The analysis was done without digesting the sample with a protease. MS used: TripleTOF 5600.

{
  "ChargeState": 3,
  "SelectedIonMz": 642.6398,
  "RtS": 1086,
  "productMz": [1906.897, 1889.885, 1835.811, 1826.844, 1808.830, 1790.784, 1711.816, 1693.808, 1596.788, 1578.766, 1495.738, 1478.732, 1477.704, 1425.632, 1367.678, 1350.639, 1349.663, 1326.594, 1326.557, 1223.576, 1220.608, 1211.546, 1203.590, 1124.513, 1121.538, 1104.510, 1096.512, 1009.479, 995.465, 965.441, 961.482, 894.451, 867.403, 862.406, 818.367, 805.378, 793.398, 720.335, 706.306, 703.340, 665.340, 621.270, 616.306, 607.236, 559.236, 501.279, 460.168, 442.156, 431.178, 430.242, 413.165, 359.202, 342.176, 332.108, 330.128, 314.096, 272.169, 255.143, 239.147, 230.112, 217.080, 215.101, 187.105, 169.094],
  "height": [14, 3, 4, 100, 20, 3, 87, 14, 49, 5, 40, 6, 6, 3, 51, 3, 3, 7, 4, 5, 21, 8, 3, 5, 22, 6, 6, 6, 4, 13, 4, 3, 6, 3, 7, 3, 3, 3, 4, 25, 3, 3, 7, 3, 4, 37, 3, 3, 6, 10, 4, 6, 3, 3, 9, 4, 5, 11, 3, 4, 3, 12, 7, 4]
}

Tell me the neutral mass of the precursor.
Neutral mass: 1924.898 Da; formula: (m/z − 1.00728) × 3.

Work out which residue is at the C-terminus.
Arginine [R].

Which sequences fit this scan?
{"VDDTQFVRFDSDAASPR": "99%"}

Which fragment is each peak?
- 272.17: y2 +PR
- 359.20: y3 +S
- 430.24: y4 +A
- 501.28: y5 +A
- 616.31: y6 +D
- 703.34: y7 +S
- 818.37: y8 +D
- 965.44: y9 +F
- 1121.54: y10 +R
- 1220.61: y11 +V
- 1367.68: y12 +F
- 1495.74: y13 +Q
- 1596.79: y14 +T
- 1711.82: y15 +D
- 1826.84: y16 +D
- 215.10: b2 +VD
- 330.13: b3 +D
- 431.18: b4 +T
- 559.24: b5 +Q
- 706.31: b6 +F
- 805.38: b7 +V
- 961.48: b8 +R
- 1223.58: b10 +FD
- 1425.63: b12 +SD
- 255.14: y2-NH3
- 342.18: y3-NH3
- 1104.51: y10-NH3
- 1203.59: y11-NH3
- 1349.66: y12-H2O
- 1350.64: y12-NH3
- 1477.70: y13-H2O
- 1578.77: y14-H2O
- 1693.81: y15-H2O
- 1808.83: y16-H2O
- 413.17: b4-H2O
- 867.40: b16-H2O²⁺
- 187.11: a2
- 217.08: int. DT
- 230.11: int. TQ
- 314.10: int. DDT-H2O
- 332.11: int. DDT
- 460.17: int. DDTQ